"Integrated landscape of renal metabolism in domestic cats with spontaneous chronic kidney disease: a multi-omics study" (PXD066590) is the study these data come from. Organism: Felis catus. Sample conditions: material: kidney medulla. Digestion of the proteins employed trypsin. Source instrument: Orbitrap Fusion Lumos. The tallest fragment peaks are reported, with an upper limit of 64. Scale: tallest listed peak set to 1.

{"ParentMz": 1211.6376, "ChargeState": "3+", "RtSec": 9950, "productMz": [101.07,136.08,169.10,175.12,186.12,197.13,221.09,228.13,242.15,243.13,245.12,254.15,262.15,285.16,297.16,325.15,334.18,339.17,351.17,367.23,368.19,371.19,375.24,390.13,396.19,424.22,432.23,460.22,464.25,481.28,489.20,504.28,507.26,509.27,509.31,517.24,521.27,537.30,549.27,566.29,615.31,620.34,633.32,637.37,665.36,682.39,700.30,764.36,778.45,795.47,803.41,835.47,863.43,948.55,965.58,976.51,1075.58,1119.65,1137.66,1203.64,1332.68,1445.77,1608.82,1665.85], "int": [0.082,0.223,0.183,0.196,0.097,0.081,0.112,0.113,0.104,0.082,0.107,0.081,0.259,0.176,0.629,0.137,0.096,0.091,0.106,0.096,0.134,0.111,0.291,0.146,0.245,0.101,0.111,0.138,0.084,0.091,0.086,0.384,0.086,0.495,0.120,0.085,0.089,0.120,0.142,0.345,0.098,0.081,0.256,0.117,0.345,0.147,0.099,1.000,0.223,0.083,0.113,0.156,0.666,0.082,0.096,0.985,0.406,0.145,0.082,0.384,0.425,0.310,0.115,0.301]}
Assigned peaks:
  101.07 a1
  136.08 imm Y
  169.10 AP internal
  175.12 y1
  221.09 YG internal
  228.13 NL internal
  242.15 b2
  243.13 LE internal
  245.12 y2-NH3
  262.15 y2
  285.16 LGN internal
  297.16 PAQ internal
  334.18 LGY internal
  368.19 APAQ internal
  371.19 LEQ internal
  375.24 y3
  390.13 MEE internal
  396.19 b4-NH3
  460.22 PAQY internal
  489.20 VMEE internal
  504.28 y4
  509.27 b5-NH3
  517.24 PAQYG internal
  566.29 b6-NH3
  615.31 y5-H2O
  633.32 y5
  665.36 b7-NH3
  682.39 b7
  764.36 y6
  778.45 b8-NH3
  795.47 b8
  835.47 b9-NH3
  863.43 y7
  948.55 b10-NH3
  965.58 b10
  976.51 y8
  1075.58 y9
  1119.65 b12-H2O
  1137.66 b12
  1203.64 y10
  1332.68 y11
  1445.77 y12
  1608.82 y13
  1665.85 y14
Shortlist:
  QLGNLGVLGITAPAQYGGSGLGYLEQVLVMEEISR (99%)
Mods: none
Molecular formula: C161H262N42O51S
Theoretical neutral mass: 3631.8920 Da
Backbone bonds with an ion: 19 of 34
Source protein: Isovaleryl-CoA dehydrogenase, mitochondrial (IVD, A0ABI7Y7Z3)
Species: Felis catus
Observed mass: 3631.891 Da
Residues the ladder does not order: Q1-L2, G3-V7, G9-I10, T11-A12, P13-L21